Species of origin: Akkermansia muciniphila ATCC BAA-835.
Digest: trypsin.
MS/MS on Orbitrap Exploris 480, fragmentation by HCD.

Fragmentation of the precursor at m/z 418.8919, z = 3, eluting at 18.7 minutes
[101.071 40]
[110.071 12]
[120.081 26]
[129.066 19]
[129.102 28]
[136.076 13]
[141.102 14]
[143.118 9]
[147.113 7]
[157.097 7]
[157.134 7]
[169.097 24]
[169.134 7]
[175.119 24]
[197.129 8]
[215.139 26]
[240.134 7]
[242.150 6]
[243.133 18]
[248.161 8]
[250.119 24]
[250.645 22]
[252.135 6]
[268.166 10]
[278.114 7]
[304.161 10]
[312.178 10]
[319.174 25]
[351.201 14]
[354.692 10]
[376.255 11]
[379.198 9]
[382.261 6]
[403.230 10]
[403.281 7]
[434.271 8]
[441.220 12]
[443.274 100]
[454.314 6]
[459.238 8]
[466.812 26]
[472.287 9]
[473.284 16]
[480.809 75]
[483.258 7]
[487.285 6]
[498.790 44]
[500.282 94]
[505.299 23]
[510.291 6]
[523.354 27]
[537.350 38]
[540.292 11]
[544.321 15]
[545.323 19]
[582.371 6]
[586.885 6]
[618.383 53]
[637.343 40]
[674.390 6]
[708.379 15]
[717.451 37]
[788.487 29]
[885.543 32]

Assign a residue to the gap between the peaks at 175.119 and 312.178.
The two peaks differ by 137.059; this matches histidine (H), residue mass 137.059.

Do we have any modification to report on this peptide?
Negative.

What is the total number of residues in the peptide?
Peptide length = 11 residues.

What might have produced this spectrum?
NYLGVAPVEHR
Conf.: almost certain, 99%
Competing matches: none in contention

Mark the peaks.
175.119 y1, 312.178 y2, 441.220 y3, 540.292 y4, 637.343 y5, 319.174 y5++, 708.379 y6, 354.692 y6++, 278.114 b2, 250.119 a2, 110.071 imm. H, 136.076 imm. Y
Further peaks fit a co-eluting peptide: GAIEPAVLEKTK [z=3] - 129.066 b2, 147.113 y1, 242.150 b3, 248.161 y2, 376.255 y3, 505.299 y4, 618.383 y5, 717.451 y6, 788.487 y7, 885.543 y8